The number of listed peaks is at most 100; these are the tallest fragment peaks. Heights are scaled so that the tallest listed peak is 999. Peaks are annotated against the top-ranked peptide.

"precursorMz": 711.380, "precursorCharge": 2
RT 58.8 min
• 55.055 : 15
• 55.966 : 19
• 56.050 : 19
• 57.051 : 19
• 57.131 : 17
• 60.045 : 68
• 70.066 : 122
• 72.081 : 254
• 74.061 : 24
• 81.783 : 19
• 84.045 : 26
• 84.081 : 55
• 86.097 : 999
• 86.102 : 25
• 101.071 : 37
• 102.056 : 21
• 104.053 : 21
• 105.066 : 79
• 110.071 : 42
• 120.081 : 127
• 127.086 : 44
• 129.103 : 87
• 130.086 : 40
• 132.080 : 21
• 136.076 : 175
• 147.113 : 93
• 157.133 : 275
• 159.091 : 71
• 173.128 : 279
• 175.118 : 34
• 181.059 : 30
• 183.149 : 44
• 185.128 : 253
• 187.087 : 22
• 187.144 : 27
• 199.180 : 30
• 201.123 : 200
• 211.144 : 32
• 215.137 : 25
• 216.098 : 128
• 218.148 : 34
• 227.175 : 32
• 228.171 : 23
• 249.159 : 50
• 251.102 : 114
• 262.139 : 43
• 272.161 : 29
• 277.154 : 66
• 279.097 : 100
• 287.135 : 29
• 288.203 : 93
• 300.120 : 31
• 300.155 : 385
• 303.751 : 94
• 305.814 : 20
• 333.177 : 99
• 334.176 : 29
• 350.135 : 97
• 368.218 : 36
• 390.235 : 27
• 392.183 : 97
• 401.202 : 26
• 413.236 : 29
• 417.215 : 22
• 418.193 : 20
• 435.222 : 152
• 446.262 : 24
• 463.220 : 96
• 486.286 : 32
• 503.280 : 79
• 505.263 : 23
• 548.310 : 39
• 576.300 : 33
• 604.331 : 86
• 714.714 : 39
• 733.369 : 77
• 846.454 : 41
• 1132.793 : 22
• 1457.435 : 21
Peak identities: 74.061 = immonium T, 84.045 = immonium E-H2O, 84.081 = immonium K-NH3, 86.097 = immonium L/I, 102.056 = immonium E, 129.103 = y1-H2O, 130.086 = y1-NH3, 136.076 = immonium Y, 147.113 = y1, 157.133 = a2, 185.128 = b2, 199.180 = LI-CO internal, 227.175 = LI internal, 249.159 = YL-CO internal, 251.102 = DY-CO internal, 262.139 = y2, 272.161 = a3, 277.154 = YL internal, 279.097 = DY internal, 300.155 = b3, 333.177 = y3, 350.135 = ADY internal, 390.235 = YLI internal, 392.183 = DYL internal, 401.202 = IETG internal, 435.222 = a4, 446.262 = y4, 463.220 = b4, 503.280 = y5, 505.263 = DYLI internal, 548.310 = a5, 576.300 = b5, 604.331 = y6, 733.369 = y7, 846.454 = y8
First choice: LADYLIETGIADK [almost certain]
Modified residues: none; Elemental formula: C64H104N14O22; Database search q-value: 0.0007; Protein: Ribose-phosphate pyrophosphokinase (prsA, A0A3F3HGJ3); Neutral mass: 1420.745 Da; Stretches of unproven order: L1-A2

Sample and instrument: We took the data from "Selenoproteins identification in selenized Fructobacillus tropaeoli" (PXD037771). The material is from Fructobacillus tropaeoli. Recorded for this sample: strain: CRL 2034; material: cell-free extract; medium: MRSf; time: 24 h growth; extract: size-exclusion chromatography selenium peak fraction, trypsin digest. Protein digestion was performed with trypsin. Precursors were fragmented using HCD; instrument: Q Exactive HF.